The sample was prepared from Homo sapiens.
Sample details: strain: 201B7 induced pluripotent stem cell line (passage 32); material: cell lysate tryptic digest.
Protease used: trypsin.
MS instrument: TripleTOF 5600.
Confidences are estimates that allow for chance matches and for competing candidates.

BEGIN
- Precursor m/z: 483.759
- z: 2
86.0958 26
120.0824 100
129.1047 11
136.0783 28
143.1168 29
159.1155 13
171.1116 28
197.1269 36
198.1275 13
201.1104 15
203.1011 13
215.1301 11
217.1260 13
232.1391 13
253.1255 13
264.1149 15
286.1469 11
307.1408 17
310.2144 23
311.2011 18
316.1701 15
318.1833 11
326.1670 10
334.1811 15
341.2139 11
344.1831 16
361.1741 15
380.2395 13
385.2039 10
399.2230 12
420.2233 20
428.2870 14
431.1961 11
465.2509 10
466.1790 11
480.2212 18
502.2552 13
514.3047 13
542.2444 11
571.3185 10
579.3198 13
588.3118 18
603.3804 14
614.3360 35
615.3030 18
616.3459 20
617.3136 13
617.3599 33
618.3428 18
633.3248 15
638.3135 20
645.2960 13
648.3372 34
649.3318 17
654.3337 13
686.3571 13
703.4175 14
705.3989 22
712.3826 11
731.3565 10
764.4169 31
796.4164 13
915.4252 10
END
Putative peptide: KVTVC(cam)FGR
Match probability: 95%
Alternative assignments: none in contention
PTMs: carbamidomethylation on C5
Backbone bonds with an ion: 4 of 7
Fragment assignments:
ion	m/z
imm(F)	120.0824
y2	232.1391
b5-NH3^2+	286.1469
y6-H2O^2+	361.1741
b4	428.2870
b5	588.3118
y5	638.3135